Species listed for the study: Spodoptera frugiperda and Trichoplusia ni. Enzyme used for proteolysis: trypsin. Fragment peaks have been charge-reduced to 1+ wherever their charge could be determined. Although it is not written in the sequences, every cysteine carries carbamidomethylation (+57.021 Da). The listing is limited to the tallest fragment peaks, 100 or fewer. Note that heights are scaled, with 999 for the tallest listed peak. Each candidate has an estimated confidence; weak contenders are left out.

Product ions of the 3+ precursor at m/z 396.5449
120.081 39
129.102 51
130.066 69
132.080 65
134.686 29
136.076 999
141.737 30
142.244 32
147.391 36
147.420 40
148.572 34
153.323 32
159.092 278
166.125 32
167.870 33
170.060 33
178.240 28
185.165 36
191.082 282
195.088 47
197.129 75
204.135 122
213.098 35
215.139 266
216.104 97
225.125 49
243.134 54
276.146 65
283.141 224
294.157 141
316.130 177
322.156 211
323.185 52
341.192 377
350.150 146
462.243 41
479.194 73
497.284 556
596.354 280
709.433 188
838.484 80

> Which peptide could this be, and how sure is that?
YWELVGVHGK - confident

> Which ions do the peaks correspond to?
- y1-H2O, 129.102
- Y immonium, 136.076
- W immonium, 159.092
- int(HG), 195.088
- y2, 204.135
- int(EL-CO), 215.139
- int(EL-H2O), 225.125
- int(EL), 243.134
- int(GVH), 294.157
- int(WE), 316.130
- a2, 322.156
- y3-H2O, 323.185
- y3, 341.192
- b2, 350.150
- b3, 479.194
- y5, 497.284
- y6, 596.354
- y7, 709.433
- y8, 838.484

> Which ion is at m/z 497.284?
The signal at m/z 497.284 is annotated y5: the last 5 residues (GVHGK), charge 1+.

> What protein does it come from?
Tubulin-specific chaperone cofactor E-like protein isoform X1 (LOC118267462, A0A9R0D240, Spodoptera frugiperda), residues 346 to 355; it is shared, with other genes numbering 2.

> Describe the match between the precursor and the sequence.
The m/z calculates to 396.5451, so the error is -0.5 ppm.

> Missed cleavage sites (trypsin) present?
Missed cleavages: none.